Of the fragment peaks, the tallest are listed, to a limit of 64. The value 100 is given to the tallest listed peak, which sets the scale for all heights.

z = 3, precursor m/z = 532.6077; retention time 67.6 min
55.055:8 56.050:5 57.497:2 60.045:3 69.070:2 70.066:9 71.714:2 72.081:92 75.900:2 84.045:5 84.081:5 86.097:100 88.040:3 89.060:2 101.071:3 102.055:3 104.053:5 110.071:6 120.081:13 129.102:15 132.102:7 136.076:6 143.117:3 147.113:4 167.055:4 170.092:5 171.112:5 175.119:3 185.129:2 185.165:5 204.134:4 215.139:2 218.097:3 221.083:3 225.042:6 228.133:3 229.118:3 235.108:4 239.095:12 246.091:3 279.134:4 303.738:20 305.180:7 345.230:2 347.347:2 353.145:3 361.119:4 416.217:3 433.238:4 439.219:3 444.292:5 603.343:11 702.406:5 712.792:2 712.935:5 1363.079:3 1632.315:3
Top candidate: NMDFSSVLVAVQTGK
Estimated probability: 0.99
Also possible: n/a
Elemental formula: C69H114N18O23S
Calculated mass: 1594.8025 Da
Organism: Fructobacillus tropaeoli
Measured neutral mass: 1594.801 Da
Annotation: 60.045 immonium S, 72.081 immonium V, 84.045 immonium Q-NH3, 84.081 immonium K-NH3, 86.097 immonium L/I, 88.040 immonium D, 101.071 immonium Q, 104.053 immonium M, 120.081 immonium F, 129.102 y1-H2O, 143.117 int. VA-CO, 147.113 y1, 171.112 int. VA, 204.134 y2, 218.097 a2, 228.133 int. VQ, 235.108 int. FS, 246.091 b2, 305.180 y3, 361.119 b3, 416.217 y4-NH3, 433.238 y4, 603.343 y6, 702.406 y7

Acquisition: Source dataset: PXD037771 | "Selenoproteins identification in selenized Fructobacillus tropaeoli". organism=Fructobacillus tropaeoli. Conditions of this sample: strain: CRL 2034; material: cell-free extract; medium: MRSf; time: 24 h growth; extract: size-exclusion chromatography selenium peak fraction, trypsin digest. Protease for the digest: trypsin. For these measurements the instrument was Q Exactive HF and fragmentation was done by HCD.